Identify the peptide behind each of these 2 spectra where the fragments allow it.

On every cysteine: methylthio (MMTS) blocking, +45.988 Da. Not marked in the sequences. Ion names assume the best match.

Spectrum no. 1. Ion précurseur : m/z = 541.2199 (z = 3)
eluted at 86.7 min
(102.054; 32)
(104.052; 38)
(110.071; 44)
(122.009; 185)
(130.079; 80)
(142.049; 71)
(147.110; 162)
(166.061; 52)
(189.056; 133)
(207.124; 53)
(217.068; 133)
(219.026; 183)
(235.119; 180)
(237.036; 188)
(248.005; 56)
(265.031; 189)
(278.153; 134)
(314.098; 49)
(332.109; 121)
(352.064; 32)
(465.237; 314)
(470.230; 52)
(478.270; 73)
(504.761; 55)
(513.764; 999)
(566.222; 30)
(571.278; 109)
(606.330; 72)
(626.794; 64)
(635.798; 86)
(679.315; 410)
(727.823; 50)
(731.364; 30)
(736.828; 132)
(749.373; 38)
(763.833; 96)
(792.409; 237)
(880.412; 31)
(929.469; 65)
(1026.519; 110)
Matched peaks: 102.054 is E immonium; 104.052 is M immonium; 110.071 is H immonium; 122.009 is a1; 207.124 is int(PH-CO); 235.119 is int(PH); 237.036 is a2; 265.031 is b2; 278.153 is y2; 314.098 is int(DSE-H2O); 332.109 is int(DSE); 352.064 is b3; 465.237 is y7++; 478.270 is y4; 504.761 is y8-H2O++; 513.764 is y8++; 571.278 is y9++; 606.330 is y5; 626.794 is y10-H2O++; 635.798 is y10++; 679.315 is y11++; 727.823 is y12-H2O++; 736.828 is y12++; 749.373 is int(PHWQSL); 792.409 is y6; 929.469 is y7; 1026.519 is y8
Peptide matches: {"CDSEDPHWQSLMK": 0.75}

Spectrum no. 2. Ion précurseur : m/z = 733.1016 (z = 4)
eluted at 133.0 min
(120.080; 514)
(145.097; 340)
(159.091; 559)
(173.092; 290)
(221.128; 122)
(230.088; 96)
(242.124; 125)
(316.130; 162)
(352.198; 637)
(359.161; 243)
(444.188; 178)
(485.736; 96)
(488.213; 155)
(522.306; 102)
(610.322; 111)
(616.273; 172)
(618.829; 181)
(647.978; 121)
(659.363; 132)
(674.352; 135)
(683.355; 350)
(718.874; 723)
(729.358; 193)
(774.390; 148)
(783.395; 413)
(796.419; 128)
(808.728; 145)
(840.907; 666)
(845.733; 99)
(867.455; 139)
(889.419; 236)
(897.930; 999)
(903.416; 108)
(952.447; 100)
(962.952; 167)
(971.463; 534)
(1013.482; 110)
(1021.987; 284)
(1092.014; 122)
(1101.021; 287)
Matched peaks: 120.080 is F immonium; 145.097 is a2; 159.091 is W immonium; 173.092 is b2; 316.130 is int(WE); 352.198 is y3; 444.188 is int(WEQ); 488.213 is b4; 522.306 is y5; 610.322 is y11-NH3++; 616.273 is b5; 618.829 is y11++; 647.978 is y17+++; 659.363 is y6; 683.355 is y12++; 718.874 is y13++; 729.358 is b6; 774.390 is y14-H2O++; 783.395 is y14++; 796.419 is y7; 840.907 is y15++; 867.455 is y8; 889.419 is y16-NH3++; 897.930 is y16++; 962.952 is y17-NH3++; 971.463 is y17++; 1013.482 is y18-NH3++; 1021.987 is y18++; 1092.014 is y20-H2O++; 1101.021 is y20++
Peptide matches: {"TAWEQLGTTFNDEAQ(+0.98)QQLAHHGLPHV": 0.65, "TAWEQLGTTFNDEAQQ(+0.98)QLAHHGLPHV": 0.15, "TAWEQLGTTFNDEAQQQ(+0.98)LAHHGLPHV": 0.15}

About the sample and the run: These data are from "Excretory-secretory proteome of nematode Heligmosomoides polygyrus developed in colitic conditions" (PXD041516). Organism(s): Heligmosomoides polygyrus bakeri. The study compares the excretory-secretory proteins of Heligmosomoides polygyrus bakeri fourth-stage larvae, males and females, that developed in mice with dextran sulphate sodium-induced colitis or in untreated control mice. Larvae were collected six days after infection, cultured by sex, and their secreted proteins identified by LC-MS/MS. Sample details: material: excretory-secretory products; time: L4 stage (6 days post infection). The proteins underwent trypsin digestion. Data were collected on LTQ Orbitrap Elite.